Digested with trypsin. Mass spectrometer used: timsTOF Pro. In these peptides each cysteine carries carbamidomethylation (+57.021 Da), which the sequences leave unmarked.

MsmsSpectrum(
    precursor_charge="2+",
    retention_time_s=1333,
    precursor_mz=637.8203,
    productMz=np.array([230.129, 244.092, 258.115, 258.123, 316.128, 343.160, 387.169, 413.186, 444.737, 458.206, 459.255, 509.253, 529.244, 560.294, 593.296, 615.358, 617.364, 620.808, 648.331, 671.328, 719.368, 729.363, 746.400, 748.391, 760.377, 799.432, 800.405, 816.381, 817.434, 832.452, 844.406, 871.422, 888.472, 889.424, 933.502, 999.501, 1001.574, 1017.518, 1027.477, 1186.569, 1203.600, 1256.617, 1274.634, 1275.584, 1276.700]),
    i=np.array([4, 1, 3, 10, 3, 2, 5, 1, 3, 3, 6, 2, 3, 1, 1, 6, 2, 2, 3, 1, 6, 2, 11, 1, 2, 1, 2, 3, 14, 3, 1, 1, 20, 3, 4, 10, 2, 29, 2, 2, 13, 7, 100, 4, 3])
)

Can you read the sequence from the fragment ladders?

Charge 2+ and m/z 637.8203 put the neutral mass of the precursor at 1273.626 Da.

We read the y series from the C-terminus, starting from water plus a proton (19.018):
y(n) 459.255: +440.237 = residues not identified by this step
y(n) 615.358: +156.103 = R
y(n) 746.400: +131.042 = M
y(n) 817.434: +71.034 = A
y(n) 888.472: +71.038 = A
y(n) 1017.518: +129.046 = E
y(n) 1203.600: +186.082 = W
From the end of the y ladder to the whole peptide (MH+): 71.03 = A

b ions read from the N-terminal end; the starting point is a proton (1.007):
b2 258.123: +257.116 = a gap that could be A + W, or E + Q
b3 387.169: +129.046 = E
b4 458.206: +71.037 = A
b5 529.244: +71.038 = A
b7 816.381: +287.137 = a gap that could be M + R, or T + W
b9 1027.477: +211.096 = a gap that could be N + P
Remainder from the last b ion to MH+ minus water: 229.15 = a gap that could be K + T

Result: AWEAAMR[211.096 Da][229.15 Da], incomplete where a mass is shown.

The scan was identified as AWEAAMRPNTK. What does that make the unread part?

Gap 211.096 -> PN (211.096)
Gap 229.15 -> TK (229.143)
Total: 1273.624 Da calculated, 1273.626 Da from the precursor.

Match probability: 0.99
Assignments: p 1274.634; y9 1017.518; y8 888.472; y7 817.434; y10 1203.600; y6 746.400; b2 258.123; y9-18 999.501; y5 615.358; y4 459.255; b3 387.169; a2 230.129; b7 816.381; b5 529.244; internal-WE 316.128; b4 458.206; y8^2+ 444.737; y9^2+ 509.253; b9 1027.477; y10-17 1186.569; y6-17 729.363; y7-17 800.405; y10-18^2+ 593.296; y7-18 799.432
Probably co-isolated: VNETLASGETVR, charge 2, m/z 638.33; its peaks: b3 343.160; y6 648.331; y7 719.368; y8 832.452; y9 933.502